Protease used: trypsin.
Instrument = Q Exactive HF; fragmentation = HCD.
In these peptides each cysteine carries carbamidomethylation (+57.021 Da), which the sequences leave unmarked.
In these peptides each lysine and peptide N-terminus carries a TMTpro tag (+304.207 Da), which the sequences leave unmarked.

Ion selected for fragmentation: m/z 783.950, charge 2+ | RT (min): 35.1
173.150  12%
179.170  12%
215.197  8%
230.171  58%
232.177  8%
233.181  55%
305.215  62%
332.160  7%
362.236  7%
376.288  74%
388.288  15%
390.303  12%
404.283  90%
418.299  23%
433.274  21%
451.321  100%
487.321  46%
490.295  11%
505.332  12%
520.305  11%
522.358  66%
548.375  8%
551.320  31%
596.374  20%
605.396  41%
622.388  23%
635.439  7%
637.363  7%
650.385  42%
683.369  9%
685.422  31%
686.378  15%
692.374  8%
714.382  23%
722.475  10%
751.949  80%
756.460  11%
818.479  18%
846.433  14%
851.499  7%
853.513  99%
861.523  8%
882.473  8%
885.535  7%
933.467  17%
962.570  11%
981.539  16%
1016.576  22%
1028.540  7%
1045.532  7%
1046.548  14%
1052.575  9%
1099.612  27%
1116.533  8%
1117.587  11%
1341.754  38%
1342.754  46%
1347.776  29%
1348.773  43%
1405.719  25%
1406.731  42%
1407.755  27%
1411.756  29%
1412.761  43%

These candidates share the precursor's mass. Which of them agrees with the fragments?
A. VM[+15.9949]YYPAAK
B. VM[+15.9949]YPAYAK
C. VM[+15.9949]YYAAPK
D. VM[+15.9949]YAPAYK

B - VM[+15.9949]YPAYAK. The b and y ions that match come to 8 for A, 11 for B, 7 for C and 8 for D.

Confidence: secure, 99%
Fragment ions: y1+ = 451.321; y2+ = 522.358; y3+ = 685.422; y4+ = 756.460; y5+ = 853.513; y6+ = 1016.576; b1+ = 404.283; b2+ = 551.320; b3+ = 714.382; b5+ = 882.473; b6+ = 1045.532; y2-NH3+ = 505.332; y7-CH4SO+ = 1099.612; b2-CH4SO+ = 487.321; b3-CH4SO+ = 650.385; b5-CH4SO+ = 818.479; b6-CH4SO+ = 981.539; b7-CH4SO+ = 1052.575; a1+ = 376.288; p-CH4SO++ = 751.949; int YPA = 332.160; intact tag = 305.215